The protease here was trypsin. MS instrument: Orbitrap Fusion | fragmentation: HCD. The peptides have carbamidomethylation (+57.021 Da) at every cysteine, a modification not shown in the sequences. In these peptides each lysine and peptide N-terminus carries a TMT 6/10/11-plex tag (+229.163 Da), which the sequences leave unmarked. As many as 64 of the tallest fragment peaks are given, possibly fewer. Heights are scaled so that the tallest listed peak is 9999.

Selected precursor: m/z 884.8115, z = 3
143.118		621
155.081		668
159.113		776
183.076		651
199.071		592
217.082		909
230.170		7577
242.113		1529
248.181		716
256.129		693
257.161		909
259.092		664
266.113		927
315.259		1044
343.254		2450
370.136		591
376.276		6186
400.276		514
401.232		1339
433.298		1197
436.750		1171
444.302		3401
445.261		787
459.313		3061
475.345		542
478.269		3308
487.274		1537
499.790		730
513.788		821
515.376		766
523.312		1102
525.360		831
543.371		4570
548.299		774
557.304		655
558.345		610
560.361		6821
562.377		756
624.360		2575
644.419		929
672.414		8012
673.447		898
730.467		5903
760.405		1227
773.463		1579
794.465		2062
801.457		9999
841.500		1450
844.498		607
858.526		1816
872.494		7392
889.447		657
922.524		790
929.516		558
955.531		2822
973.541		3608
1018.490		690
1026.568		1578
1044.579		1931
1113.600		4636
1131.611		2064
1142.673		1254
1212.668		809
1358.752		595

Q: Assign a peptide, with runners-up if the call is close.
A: LTVEEATASVSEGGGLQGITM[+15.9949]K [very high, 99%]

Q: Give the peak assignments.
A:
199.071: int(SE-H2O)
217.082: int(SE)
230.170: whole tag
259.092: int(EE)
315.259: a1+
343.254: b1+
376.276: y1+
444.302: b2+
459.313: y2-CH4SO+
515.376: a3+
523.312: y2+
525.360: b3-H2O+
543.371: b3+
560.361: y3-CH4SO+
624.360: y3+
644.419: a4+
672.414: b4+
673.447: y4-CH4SO+
730.467: y5-CH4SO+
773.463: a5+
794.465: y5+
801.457: b5+
844.498: a6+
858.526: y6-CH4SO+
872.494: b6+
922.524: y6+
955.531: b7-H2O+
973.541: b7+
1026.568: b8-H2O+
1044.579: b8+
1113.600: b9-H2O+
1131.611: b9+
1142.673: y10-CH4SO+
1212.668: b10-H2O+
1358.752: y12-CH4SO+

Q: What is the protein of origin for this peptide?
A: Calcium dependent secretion activator 2 (Cadps2, A0A8I6GDI0), residues 1278 to 1299; number of other genes with the same peptide: 1.

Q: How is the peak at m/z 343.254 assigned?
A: You are looking at b1+ at m/z 343.254, which corresponds to the first residue (L), charge 1+.